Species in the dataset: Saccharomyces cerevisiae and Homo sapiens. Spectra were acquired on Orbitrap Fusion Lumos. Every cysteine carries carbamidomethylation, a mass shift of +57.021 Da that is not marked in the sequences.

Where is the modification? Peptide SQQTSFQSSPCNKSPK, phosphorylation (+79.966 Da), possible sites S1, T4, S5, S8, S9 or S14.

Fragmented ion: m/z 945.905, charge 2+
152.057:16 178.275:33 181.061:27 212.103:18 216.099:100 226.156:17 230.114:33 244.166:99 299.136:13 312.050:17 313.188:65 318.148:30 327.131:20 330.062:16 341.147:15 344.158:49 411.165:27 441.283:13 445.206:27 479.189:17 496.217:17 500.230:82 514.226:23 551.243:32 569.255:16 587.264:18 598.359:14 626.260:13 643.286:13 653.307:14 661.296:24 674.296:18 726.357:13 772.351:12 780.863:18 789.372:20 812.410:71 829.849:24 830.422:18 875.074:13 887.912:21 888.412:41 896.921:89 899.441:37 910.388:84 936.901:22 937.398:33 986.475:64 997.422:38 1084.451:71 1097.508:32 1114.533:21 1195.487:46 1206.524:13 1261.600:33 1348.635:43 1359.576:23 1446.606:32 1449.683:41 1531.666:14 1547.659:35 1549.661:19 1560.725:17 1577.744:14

Fits S14, not S9: y3+ at 411.165, y5+ at 653.307 and y7+ at 910.388. For y3+ at 411.165, y7+ at 910.388 and y8+ at 997.422, S14 gives a match and placement on S8 gives none. Checked against y7+ at 910.388, y8+ at 997.422 and y9+ at 1084.451: S14 fits, no fit for S5. Modification site S14, peptide SQQTSFQSSPCNKS[Phospho]PK.

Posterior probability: 99%
Interpreted peaks: 212.103 -> int QT-H2O, 216.099 -> b2+, 226.156 -> y2-H2O+, 230.114 -> int QT, 244.166 -> y2+, 313.188 -> y3-H3PO4+, 327.131 -> b3-NH3+, 344.158 -> b3+, 411.165 -> y3+, 441.283 -> y4-H3PO4+, 445.206 -> b4+, 500.230 -> int PCNK, 514.226 -> b5-H2O+, 653.307 -> y5+, 661.296 -> b6-H2O+, 812.410 -> y7-H3PO4+, 829.849 -> y14-NH3++, 896.921 -> precursor-H3PO4++, 899.441 -> y8-H3PO4+, 910.388 -> y7+, 936.901 -> precursor-H2O++, 937.398 -> precursor-NH3++, 986.475 -> y9-H3PO4+, 997.422 -> y8+, 1084.451 -> y9+, 1114.533 -> y10-H3PO4+, 1195.487 -> y10-NH3+, 1261.600 -> y11-H3PO4+, 1348.635 -> y12-H3PO4+, 1359.576 -> y11+, 1446.606 -> y12+, 1449.683 -> y13-H3PO4+, 1547.659 -> y13+, 1549.661 -> b14-H3PO4+, 1577.744 -> y14-H3PO4+